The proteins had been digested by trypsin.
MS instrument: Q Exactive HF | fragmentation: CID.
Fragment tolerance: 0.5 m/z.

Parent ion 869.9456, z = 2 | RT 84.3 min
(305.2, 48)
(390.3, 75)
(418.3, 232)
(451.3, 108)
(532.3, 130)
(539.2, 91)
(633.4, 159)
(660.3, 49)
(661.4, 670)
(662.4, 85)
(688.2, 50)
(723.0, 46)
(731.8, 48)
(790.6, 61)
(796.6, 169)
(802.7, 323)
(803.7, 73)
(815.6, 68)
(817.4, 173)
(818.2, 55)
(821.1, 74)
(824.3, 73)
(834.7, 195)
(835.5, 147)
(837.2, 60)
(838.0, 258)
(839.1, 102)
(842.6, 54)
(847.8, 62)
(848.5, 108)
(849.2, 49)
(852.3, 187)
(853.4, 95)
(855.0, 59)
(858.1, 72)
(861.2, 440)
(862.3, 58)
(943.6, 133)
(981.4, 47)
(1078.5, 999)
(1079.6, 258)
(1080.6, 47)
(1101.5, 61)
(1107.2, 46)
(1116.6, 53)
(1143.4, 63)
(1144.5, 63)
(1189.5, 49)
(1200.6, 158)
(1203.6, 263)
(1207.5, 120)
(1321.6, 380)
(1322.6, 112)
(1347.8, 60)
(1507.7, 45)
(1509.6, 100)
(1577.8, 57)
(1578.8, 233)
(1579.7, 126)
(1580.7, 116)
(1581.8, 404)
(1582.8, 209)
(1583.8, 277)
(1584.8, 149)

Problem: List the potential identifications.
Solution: (+304.21)-INEPGQSAVFC(+57.02)GR
Chance of being right: 99%

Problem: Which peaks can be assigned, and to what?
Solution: y4 (539.2), y9 (981.4), y10 (1078.5), y11 (1207.5), y12 (1321.6), b1 (418.3), b2 (532.3), b3 (661.4), b5 (815.6), b6 (943.6), b8 (1101.5), b9 (1200.6), b10 (1347.8), b11 (1507.7), y11-H2O (1189.5), a1 (390.3), a3 (633.4), prec-H2O 2+ (861.2), b3 13C (662.4), y10 13C (1079.6), y12 13C (1322.6)

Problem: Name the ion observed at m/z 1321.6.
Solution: m/z 1321.6: y12, the last 12 residues (NEPGQSAVFCGR), charge 1+.